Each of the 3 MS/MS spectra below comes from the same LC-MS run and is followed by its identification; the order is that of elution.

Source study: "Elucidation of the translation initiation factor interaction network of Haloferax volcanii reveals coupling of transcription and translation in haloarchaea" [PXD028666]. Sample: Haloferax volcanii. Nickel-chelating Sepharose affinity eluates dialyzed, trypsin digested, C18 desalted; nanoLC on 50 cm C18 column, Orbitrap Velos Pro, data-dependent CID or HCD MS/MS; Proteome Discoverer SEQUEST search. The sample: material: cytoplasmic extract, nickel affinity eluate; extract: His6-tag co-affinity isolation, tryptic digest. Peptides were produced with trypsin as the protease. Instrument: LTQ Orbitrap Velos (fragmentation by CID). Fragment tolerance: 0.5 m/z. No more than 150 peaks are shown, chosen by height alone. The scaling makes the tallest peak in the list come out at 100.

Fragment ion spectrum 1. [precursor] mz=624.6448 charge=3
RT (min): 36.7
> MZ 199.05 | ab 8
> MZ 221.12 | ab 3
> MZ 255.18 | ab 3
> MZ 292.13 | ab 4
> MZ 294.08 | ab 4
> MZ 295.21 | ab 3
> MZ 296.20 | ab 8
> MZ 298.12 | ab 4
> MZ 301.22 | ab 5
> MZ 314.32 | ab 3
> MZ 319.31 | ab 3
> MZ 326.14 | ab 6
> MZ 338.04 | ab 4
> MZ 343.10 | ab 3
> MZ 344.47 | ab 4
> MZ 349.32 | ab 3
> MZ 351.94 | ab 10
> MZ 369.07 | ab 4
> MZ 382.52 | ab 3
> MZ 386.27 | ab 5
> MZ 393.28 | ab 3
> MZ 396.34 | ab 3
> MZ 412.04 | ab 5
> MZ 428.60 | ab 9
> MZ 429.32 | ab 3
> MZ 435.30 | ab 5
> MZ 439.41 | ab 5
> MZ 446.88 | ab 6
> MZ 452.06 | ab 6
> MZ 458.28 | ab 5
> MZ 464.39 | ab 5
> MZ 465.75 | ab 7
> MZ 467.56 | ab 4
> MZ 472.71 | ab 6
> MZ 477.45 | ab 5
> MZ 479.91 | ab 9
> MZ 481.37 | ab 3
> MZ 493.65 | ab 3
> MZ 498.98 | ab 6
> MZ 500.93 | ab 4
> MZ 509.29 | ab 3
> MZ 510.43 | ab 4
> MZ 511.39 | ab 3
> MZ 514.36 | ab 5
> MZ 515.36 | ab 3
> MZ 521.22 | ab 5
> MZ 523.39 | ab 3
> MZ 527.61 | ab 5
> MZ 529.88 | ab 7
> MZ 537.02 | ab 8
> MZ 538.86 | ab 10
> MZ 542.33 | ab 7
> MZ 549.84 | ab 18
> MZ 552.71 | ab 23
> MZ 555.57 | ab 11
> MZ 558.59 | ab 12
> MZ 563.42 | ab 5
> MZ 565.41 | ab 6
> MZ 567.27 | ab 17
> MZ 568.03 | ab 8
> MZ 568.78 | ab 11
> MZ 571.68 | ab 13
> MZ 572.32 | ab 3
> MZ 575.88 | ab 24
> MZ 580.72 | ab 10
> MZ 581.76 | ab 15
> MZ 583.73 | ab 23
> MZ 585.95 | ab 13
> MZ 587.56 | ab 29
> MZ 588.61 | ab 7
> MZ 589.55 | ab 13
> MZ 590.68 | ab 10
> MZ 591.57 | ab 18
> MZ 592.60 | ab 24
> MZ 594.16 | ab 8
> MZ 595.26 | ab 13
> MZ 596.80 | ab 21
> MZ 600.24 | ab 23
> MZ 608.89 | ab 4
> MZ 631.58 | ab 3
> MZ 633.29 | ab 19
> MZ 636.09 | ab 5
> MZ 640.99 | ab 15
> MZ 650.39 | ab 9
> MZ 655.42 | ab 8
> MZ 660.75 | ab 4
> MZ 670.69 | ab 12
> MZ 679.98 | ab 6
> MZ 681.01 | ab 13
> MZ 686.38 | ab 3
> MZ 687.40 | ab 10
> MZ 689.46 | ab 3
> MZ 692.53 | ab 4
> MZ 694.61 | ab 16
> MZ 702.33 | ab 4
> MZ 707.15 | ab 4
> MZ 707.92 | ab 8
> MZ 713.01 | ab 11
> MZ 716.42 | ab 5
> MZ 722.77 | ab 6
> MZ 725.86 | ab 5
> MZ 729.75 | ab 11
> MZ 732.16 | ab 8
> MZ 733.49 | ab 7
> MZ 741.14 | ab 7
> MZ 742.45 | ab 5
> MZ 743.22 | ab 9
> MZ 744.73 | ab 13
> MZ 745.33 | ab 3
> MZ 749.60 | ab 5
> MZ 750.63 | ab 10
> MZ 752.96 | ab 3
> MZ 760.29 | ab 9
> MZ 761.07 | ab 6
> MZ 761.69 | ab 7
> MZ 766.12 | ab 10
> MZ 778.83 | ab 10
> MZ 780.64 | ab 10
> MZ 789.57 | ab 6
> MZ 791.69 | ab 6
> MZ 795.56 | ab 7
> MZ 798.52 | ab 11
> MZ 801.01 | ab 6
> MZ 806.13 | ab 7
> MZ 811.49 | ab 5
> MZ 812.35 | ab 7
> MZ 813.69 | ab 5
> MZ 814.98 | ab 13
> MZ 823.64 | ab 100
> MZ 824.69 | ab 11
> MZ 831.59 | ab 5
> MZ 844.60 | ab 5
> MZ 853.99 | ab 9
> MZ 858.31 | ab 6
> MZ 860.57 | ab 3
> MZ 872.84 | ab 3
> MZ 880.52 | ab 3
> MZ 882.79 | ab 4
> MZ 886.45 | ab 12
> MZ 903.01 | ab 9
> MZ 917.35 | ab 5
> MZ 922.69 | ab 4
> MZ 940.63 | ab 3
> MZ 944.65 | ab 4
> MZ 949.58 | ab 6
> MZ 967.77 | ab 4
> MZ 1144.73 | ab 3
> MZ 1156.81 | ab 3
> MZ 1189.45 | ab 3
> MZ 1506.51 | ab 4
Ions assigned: y5 (600.24) | y6 (687.40) | y12^2+ (640.99) | y15^2+ (823.64)
Peptide: ILYAMHQAGVTSNSSHR (probable, 95%)
Error: +0.9 ppm
Observed mass: 1870.913 Da
Order not fixed by the main ion series: Y3-M5, H6-T11, N13-R17

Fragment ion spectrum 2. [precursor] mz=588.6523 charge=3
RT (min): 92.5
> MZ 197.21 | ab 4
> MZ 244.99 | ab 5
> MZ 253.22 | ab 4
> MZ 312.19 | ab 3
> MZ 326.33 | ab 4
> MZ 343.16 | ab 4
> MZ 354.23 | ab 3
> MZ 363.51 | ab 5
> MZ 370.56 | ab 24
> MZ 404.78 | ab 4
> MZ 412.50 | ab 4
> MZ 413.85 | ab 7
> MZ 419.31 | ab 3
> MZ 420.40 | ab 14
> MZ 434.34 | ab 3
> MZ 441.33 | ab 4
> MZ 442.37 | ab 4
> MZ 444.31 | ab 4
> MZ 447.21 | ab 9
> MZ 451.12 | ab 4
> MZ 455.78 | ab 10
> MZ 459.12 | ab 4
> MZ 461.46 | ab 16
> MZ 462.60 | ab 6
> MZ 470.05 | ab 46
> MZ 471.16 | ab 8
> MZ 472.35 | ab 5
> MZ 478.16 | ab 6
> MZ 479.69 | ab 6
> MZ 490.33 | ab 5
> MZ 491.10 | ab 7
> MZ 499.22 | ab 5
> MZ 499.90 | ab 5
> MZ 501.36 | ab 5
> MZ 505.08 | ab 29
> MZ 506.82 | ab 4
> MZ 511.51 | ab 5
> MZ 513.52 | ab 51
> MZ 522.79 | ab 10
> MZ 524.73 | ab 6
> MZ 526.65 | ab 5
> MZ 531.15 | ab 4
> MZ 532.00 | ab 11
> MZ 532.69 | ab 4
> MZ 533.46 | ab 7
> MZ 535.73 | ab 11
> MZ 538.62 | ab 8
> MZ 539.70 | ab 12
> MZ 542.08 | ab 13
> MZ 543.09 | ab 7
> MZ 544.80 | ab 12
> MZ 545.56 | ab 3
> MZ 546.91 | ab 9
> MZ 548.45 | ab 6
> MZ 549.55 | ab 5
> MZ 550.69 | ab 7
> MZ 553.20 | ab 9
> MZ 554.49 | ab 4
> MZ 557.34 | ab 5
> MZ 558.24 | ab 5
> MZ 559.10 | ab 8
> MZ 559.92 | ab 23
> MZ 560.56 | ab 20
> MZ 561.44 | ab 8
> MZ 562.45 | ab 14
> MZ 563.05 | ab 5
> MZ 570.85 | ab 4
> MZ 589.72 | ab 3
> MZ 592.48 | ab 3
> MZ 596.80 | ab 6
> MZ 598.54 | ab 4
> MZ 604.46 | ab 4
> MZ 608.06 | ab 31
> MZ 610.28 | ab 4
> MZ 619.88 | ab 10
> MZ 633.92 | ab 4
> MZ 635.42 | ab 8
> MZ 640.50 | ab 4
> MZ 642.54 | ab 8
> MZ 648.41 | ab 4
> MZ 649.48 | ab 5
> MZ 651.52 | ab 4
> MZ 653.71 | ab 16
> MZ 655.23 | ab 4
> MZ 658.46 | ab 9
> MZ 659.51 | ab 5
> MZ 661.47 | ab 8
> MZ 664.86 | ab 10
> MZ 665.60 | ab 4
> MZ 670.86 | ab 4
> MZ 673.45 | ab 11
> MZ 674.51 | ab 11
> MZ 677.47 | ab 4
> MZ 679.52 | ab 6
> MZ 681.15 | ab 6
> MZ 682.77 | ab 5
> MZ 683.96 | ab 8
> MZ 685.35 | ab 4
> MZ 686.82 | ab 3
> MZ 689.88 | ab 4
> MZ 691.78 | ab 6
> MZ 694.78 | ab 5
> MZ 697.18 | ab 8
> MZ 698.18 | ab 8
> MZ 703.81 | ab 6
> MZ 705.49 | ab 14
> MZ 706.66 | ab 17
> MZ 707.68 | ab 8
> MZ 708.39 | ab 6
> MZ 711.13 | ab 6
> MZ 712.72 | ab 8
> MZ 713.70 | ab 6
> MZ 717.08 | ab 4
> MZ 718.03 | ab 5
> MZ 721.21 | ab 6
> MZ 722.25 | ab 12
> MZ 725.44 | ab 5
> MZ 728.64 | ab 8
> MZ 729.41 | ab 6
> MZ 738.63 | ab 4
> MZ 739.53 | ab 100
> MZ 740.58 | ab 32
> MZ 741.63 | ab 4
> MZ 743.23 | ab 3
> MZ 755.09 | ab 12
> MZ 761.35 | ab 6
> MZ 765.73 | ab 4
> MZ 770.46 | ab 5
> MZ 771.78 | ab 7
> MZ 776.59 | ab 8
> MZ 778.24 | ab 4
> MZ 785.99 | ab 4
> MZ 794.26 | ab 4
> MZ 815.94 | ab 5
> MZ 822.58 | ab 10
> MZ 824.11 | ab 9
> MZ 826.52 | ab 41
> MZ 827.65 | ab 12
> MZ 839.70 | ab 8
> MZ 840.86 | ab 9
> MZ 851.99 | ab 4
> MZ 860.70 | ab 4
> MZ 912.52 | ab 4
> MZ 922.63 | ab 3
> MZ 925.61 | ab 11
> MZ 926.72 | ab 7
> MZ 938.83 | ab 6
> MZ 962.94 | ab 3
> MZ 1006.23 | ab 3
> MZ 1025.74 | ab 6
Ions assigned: y7 (739.53) | y8 (826.52) | y9 (925.61) | b6 (725.44) | b7^2+ (420.40) | b8^2+ (470.05) | b9^2+ (513.52) | y7 isotope (740.58) | y8 isotope (827.65) | y9 isotope (926.72)
Peptide: NLRLEVNVSPYGFGAK (probable, 90%)
Error: -0.9 ppm
Observed mass: 1762.935 Da
Order not fixed by the main ion series: N1-V6, P10-K16

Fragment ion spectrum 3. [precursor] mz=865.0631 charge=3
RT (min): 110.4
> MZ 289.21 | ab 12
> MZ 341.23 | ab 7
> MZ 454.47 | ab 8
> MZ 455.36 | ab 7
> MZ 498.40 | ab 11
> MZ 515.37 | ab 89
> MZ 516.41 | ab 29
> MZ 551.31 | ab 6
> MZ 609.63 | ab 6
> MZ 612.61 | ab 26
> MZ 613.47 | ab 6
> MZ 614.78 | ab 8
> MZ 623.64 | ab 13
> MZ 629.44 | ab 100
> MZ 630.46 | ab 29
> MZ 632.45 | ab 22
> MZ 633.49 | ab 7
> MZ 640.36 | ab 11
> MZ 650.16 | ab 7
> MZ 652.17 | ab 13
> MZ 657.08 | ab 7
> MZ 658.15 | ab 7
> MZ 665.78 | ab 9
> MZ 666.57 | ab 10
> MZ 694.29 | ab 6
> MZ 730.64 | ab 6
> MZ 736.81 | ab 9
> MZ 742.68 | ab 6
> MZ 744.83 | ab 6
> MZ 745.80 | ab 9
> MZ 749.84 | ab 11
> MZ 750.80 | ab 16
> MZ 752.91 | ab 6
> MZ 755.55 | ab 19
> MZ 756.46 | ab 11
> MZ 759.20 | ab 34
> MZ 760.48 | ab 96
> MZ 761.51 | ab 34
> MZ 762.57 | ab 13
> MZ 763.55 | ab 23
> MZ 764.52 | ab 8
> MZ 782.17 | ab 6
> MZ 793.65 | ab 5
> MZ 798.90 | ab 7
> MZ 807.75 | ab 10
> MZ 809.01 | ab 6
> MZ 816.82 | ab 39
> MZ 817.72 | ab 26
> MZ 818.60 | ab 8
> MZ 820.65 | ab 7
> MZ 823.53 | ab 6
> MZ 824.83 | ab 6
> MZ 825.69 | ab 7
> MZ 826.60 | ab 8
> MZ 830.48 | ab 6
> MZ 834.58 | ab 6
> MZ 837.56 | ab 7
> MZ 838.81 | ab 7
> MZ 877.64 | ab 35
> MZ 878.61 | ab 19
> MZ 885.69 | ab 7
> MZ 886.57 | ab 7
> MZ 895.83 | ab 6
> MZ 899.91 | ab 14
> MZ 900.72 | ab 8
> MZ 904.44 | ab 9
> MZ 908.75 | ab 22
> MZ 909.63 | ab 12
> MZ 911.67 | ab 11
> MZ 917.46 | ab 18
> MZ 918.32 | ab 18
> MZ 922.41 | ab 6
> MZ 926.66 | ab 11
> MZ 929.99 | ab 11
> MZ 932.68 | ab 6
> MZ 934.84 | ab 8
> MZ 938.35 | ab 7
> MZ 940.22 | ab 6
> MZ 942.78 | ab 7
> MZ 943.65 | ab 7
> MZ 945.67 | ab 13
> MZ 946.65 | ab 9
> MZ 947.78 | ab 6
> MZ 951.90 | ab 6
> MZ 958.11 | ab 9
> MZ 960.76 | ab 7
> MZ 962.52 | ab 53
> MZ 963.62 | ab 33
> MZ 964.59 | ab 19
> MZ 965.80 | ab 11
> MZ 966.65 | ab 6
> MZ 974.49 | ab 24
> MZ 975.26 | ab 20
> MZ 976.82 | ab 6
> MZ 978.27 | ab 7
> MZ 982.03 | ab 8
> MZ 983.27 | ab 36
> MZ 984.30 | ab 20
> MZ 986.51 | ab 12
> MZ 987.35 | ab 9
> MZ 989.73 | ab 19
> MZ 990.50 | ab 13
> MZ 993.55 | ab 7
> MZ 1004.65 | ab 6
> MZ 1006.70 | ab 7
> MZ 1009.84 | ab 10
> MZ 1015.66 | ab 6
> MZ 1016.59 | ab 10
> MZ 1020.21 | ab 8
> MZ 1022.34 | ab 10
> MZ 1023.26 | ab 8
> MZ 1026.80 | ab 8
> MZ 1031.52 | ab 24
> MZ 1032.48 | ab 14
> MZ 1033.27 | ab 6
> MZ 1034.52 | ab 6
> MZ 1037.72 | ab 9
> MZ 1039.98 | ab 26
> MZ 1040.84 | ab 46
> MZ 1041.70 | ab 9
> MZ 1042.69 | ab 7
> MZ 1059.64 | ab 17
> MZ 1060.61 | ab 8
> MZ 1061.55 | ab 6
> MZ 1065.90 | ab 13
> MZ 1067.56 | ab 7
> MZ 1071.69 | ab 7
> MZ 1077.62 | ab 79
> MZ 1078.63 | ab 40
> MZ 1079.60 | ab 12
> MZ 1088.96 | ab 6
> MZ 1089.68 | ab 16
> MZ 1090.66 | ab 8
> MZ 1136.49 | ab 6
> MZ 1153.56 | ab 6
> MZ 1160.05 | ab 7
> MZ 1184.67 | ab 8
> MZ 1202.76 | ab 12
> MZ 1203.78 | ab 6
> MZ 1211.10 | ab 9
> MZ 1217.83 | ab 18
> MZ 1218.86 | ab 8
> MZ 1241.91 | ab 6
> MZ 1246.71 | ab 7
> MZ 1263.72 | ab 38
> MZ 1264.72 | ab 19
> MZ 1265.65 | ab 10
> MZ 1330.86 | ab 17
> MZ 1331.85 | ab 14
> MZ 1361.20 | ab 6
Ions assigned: y2 (289.21) | y4 (515.37) | y5 (629.44) | y6 (760.48) | y8 (962.52) | y9 (1077.62) | y10 (1263.72) | b6 (632.45) | b7 (763.55) | b8 (877.64) | b10 (1089.68) | b12 (1330.86) | b13^2+ (759.20) | b16^2+ (917.46) | b17^2+ (983.27) | y4-NH3 (498.40) | y4 isotope (516.41) | y5 isotope (630.46) | b6 isotope (633.49) | y6 isotope (761.51) | b7 isotope (764.52) | b8 isotope (878.61) | y8 isotope (963.62) | y9 isotope (1078.63) | b10 isotope (1090.66) | y10 isotope (1264.72) | b12 isotope (1331.85)
Peptide: FKGLGEMNPDQLWDTTMNPENR (secure, 99%)
Error: -2.4 ppm
Observed mass: 2592.167 Da
Order not fixed by the main ion series: F1-E6, P9-D10, Q11-L12, P19-E20, N21-R22